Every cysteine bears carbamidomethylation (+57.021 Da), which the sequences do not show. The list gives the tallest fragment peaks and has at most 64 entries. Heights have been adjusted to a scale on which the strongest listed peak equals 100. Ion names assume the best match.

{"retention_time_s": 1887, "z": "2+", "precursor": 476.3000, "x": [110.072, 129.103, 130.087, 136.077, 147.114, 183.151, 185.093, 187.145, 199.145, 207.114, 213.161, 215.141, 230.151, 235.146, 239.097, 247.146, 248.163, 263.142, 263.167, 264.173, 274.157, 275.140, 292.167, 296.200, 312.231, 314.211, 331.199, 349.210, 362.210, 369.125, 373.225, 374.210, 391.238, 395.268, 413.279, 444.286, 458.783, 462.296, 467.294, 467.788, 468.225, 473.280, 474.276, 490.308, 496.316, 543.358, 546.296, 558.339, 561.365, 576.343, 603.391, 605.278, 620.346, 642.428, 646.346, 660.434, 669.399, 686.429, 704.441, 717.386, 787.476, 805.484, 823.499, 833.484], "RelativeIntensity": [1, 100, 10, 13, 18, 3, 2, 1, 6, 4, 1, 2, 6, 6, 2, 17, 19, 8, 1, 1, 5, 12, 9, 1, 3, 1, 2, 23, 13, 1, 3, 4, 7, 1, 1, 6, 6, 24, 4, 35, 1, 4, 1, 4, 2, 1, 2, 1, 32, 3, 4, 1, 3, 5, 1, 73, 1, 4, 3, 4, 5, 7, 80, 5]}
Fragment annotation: 129.103 (y1-H2O) | 130.087 (y1-NH3) | 136.077 (immonium Y) | 147.114 (y1) | 187.145 (internal-LT-CO) | 199.145 (internal-VV) | 213.161 (internal-VL) | 215.141 (internal-LT) | 230.151 (y2-H2O) | 235.146 (internal-YV-CO) | 248.163 (y2) | 263.142 (internal-YV) | 264.173 (a2) | 274.157 (b2-H2O) | 275.140 (b2-NH3) | 292.167 (b2) | 296.200 (internal-VLT-H2O) | 312.231 (internal-VVL) | 314.211 (internal-VLT) | 331.199 (y3-H2O) | 349.210 (y3) | 362.210 (internal-YVV) | 373.225 (b3-H2O) | 374.210 (b3-NH3) | 391.238 (b3) | 413.279 (internal-VVLT) | 444.286 (y4-H2O) | 462.296 (y4) | 467.294 (prec-H2O++) | 467.788 (prec-NH3++) | 473.280 (b4-NH3) | 490.308 (b4) | 543.358 (y5-H2O) | 561.365 (y5) | 603.391 (b5) | 642.428 (y6-H2O) | 660.434 (y6) | 686.429 (b6-H2O) | 704.441 (b6) | 787.476 (b7-H2O) | 805.484 (b7) | 823.499 (y7)
Assignment: KYVVLTTK (near certain)
Calculated mass: 950.5801 Da | Explained intensity: 90% | Cleavages seen: 7 of 7 | Residues whose order the peaks leave open: none

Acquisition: The sample under study is from Homo sapiens. The peptide ions were fragmented by HCD.